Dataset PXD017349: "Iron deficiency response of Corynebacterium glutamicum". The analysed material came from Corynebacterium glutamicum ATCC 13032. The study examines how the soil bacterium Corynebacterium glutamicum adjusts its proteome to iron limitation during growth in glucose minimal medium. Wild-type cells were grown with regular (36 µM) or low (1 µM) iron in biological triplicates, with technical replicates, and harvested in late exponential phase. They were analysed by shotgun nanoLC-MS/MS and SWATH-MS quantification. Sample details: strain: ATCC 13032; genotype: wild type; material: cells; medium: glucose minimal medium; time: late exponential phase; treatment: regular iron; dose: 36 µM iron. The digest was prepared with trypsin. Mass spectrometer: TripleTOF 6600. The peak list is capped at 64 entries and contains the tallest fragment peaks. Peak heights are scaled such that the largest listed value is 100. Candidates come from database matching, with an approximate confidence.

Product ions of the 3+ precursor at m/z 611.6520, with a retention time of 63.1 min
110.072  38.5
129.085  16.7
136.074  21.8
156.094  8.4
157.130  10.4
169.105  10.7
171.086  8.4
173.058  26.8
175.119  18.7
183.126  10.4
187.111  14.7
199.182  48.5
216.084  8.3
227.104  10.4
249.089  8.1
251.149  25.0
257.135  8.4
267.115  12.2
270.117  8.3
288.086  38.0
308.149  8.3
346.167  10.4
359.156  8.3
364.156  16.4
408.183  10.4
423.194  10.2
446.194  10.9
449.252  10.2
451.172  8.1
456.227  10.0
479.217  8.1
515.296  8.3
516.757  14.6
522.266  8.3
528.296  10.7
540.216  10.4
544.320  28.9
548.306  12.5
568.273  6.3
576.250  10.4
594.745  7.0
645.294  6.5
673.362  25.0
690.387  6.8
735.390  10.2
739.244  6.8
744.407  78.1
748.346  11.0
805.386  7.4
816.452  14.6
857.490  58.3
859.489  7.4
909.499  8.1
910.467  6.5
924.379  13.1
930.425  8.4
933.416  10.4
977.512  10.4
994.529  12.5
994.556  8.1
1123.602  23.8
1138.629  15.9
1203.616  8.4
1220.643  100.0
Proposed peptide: ILGDDVPEHLAEAGQLR (99%)
PTMs: none | Formula: C79H129N23O27 | Monoisotopic mass: 1831.9428 Da | Mass error: -4.7 ppm | Backbone bonds with an ion: 8 of 16 | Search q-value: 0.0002 | Protein match: Probable cell division protein WhiA (whiA, Q8NQ58) | Position in protein: 252-268 | Observed mass: 1831.934 Da
Fragment assignments:
110.072 → H immonium
173.058 → int. GD
175.119 → y1
199.182 → a2
227.104 → int. PE
288.086 → int. GDD
544.320 → y5
673.362 → y6
744.407 → y7
857.490 → y8
977.512 → y9-NH3
994.556 → y9
1123.602 → y10
1203.616 → y11-NH3
1220.643 → y11